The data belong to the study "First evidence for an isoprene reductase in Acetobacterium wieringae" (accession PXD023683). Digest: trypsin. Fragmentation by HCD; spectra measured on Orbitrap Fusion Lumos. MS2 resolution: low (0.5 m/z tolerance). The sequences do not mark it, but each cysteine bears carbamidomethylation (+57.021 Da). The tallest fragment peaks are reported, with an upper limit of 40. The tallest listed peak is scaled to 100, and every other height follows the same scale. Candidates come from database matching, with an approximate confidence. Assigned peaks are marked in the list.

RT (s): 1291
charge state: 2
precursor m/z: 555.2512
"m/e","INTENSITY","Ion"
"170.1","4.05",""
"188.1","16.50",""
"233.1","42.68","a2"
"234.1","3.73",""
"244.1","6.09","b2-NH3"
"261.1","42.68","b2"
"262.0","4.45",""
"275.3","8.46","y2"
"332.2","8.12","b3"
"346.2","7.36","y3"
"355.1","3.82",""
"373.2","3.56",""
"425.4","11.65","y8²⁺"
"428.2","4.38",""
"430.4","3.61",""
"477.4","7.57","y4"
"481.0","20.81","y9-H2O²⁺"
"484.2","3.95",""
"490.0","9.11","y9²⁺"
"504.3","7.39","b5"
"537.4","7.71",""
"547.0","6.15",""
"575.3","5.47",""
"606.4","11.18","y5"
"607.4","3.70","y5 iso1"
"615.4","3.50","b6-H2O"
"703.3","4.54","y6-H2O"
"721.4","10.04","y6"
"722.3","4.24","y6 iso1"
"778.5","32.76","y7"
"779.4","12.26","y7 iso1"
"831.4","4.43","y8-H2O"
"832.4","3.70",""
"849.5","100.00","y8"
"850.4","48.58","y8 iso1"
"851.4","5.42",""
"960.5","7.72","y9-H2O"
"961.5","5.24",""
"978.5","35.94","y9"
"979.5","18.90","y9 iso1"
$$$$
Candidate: MEAGDEMAKK
Match confidence: secure, 99%
Modifications: none; Chemical formula: C44H76N12O17S2; Mass error: -1.3 ppm; Matched intensity: 85%; Cleavages seen: 8 of 9